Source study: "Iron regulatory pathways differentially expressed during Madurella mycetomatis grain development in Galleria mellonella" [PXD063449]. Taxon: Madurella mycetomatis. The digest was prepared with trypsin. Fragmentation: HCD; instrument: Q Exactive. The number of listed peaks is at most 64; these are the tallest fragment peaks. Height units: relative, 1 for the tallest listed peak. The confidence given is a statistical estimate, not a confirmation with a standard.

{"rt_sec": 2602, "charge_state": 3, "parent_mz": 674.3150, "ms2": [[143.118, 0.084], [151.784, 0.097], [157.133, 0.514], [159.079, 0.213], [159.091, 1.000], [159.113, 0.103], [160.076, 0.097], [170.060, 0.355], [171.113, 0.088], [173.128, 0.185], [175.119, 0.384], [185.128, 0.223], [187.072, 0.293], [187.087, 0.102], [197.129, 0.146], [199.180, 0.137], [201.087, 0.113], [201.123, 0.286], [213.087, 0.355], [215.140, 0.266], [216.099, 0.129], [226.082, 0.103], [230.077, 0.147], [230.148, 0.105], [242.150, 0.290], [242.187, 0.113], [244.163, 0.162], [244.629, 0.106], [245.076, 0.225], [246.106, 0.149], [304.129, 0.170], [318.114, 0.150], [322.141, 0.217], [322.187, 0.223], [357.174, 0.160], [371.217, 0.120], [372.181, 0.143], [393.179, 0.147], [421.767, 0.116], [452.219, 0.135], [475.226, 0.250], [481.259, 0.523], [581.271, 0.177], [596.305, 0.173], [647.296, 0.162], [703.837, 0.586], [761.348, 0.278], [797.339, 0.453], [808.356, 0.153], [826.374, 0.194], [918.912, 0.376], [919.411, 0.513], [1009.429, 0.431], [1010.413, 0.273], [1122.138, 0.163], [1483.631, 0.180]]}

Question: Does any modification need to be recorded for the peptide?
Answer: No, nothing to report.

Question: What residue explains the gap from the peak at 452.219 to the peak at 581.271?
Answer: Measured gap 129.052 versus residue mass 129.043: a match to glutamate (E).

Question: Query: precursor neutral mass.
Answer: It is 2019.923 Da, since (m/z − 1.00728) × 3 gives that value.

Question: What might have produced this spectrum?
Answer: ALWEDIQRPDSEENYR, 0.99

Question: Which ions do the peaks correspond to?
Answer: 157.133: a2 | 159.091: imm(W) | 175.119: y1 | 185.128: b2 | 357.174: int(DIQ) | 452.219: y3 | 581.271: y4 | 647.296: y10++ | 703.837: y11++ | 761.348: y12++ | 797.339: y6 | 918.912: y14++ | 919.411: y14++ isotope | 1009.429: y8